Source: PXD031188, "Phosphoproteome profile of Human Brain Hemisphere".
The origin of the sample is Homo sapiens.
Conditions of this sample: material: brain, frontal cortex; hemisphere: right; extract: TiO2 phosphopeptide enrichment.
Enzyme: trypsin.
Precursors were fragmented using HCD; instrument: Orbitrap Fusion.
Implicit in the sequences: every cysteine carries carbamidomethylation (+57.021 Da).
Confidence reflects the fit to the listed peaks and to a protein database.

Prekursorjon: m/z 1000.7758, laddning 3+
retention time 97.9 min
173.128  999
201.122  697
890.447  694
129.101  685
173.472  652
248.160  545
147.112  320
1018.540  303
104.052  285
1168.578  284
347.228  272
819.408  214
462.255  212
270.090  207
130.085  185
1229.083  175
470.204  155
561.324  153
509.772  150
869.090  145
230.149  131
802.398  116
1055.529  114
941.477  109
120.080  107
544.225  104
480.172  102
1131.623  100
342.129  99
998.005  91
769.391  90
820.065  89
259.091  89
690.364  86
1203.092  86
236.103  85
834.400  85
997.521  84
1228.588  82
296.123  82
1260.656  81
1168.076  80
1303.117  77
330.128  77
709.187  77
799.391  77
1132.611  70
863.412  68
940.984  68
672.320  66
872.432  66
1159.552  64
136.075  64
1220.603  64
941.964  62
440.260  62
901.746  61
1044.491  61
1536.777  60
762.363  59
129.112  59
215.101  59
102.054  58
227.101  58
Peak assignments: 147.112 = y1 +K, 248.160 = y2 +T, 347.228 = y3 +V, 462.255 = y4 +D, 561.324 = y5 +V, 690.364 = y6 +E, 819.408 = y7 +E, 890.447 = y8 +A, 1018.540 = y9 +K, 509.772 = y9^2+, 1131.623 = y10 +L, 1260.656 = y11 +E, 1536.777 = y13 +FE, 940.984 = y16^2+ +TKD, 997.521 = y17^2+ +L, 1168.076 = y20^2+ +PED, 201.122 = b2 +SL, 129.101 = y1-H2O, 130.085 = y1-NH3, 230.149 = y2-H2O, 872.432 = y8-H2O, 173.128 = a2, 215.101 = int VD, 227.101 = int PE, 259.091 = int EE, 330.128 = int AEE, 342.129 = int PED, 102.054 = imm. E, 104.052 = imm. M, 120.080 = imm. F
Candidate peptides:
1. SLMS(+79.97)S(+79.97)PEDLTKDFEELKAEEVDVTK 95%
PTMs: phosphorylation on S4 and phosphorylation on S5
Elemental formula: C122H200N28O53P2S
Monoisotopic mass: 2999.3011 Da
Mass error: +1.5 ppm
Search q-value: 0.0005
Residues the ladder does not order: S1-L2, M3-S5, P6-D8, T10-D12, F13-E14